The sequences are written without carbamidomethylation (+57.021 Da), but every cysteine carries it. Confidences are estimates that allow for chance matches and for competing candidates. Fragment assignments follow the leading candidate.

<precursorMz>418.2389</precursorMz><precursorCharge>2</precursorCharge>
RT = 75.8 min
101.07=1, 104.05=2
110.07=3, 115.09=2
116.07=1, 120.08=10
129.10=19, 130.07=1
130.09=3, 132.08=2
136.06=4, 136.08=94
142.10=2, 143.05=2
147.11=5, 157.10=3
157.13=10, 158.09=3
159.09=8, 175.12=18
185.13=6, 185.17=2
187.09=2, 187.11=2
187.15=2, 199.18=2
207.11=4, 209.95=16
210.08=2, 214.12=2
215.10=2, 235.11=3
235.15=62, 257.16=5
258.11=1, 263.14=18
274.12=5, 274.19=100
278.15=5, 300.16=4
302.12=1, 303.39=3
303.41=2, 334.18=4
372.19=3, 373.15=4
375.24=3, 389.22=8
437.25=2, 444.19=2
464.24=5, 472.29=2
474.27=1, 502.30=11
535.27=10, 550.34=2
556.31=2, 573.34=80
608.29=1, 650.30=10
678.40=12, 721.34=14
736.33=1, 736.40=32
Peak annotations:
mz,ion
136.08,immonium Y
157.13,int(AI-CO)
158.09,y_1-NH3
175.12,y_1
185.13,int(AI)
187.11,int(DV-CO)
207.11,int(YA-CO)
215.10,int(DV)
235.11,int(YA)
235.15,a_2
257.16,y_2-NH3
263.14,b_2
274.19,y_2
300.16,int(AID)
334.18,b_3
372.19,y_3-NH3
389.22,y_3
502.30,y_4
556.31,y_5-NH3
573.34,y_5
736.40,y_6
ID: VYAIDVR [firm]
Chemical formula: C38H62N10O11
Monoisotopic mass: 834.4600 Da
Backbone bonds with an ion: 6 of 6
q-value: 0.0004
Neutral mass: 834.463 Da
Residues whose order the peaks leave open: none
Likely also present: GVGALYVR (2+), giving b_2 157.10, b_3 214.12, y_3 437.25, y_4 550.34, y_6 678.40

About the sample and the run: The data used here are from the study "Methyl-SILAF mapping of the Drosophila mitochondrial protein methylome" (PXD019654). Biological source: Drosophila melanogaster. Digested with trypsin. Fragmentation technique: HCD.